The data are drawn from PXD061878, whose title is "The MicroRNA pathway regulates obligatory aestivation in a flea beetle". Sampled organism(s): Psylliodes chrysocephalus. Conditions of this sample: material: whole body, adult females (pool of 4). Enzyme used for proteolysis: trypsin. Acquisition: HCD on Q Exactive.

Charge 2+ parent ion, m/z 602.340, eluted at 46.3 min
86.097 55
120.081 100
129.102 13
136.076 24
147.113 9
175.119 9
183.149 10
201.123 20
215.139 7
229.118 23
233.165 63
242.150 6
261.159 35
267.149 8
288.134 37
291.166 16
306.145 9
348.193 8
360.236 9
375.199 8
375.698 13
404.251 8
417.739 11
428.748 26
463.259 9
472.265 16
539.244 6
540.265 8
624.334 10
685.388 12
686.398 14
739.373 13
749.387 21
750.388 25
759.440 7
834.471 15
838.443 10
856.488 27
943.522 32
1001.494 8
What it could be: {"LFSPNQLISGK": "firm"}
Modifications: none
Monoisotopic mass: 1202.6659 Da
Explained intensity: 59%
Bonds covered: 6 of 10
Protein match: Tubulin alpha chain (PSYICH_LOCUS1692, A0A9P0G739)
Residues: 82-92
Interpreted peaks: 86.10 = Imm-L/I; 120.08 = Imm-F; 129.10 = y_1-H2O; 147.11 = y_1; 201.12 = internal IS; 233.17 = a_2; 242.15 = internal QL; 261.16 = b_2; 291.17 = y_3; 348.19 = b_3; 404.25 = y_4; 428.75 = y_8 2+; 463.26 = y_9-H2O 2+; 472.27 = y_9 2+; 759.44 = y_7; 856.49 = y_8; 943.52 = y_9